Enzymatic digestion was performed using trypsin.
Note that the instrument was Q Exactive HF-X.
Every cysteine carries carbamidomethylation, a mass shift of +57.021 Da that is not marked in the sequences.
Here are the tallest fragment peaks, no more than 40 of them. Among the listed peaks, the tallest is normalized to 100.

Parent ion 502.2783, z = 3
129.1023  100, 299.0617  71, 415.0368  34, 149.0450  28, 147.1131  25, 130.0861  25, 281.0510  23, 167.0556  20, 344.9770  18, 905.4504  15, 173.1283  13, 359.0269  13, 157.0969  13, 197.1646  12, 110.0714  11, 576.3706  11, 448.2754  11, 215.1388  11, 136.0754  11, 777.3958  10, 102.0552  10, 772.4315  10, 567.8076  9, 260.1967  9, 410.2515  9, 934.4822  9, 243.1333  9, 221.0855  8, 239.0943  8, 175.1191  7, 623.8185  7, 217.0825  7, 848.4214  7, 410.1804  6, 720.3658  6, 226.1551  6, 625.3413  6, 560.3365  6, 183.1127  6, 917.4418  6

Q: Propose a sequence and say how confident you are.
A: KIESIDNEKTSLK (99%)

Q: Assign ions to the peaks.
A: 102.06 is imm(E) | 129.10 is y_1-H2O | 130.09 is y_1-NH3 | 147.11 is y_1 | 260.20 is y_2 | 448.28 is y_4 | 567.81 is y_10^2+ | 576.37 is y_5 | 934.48 is y_8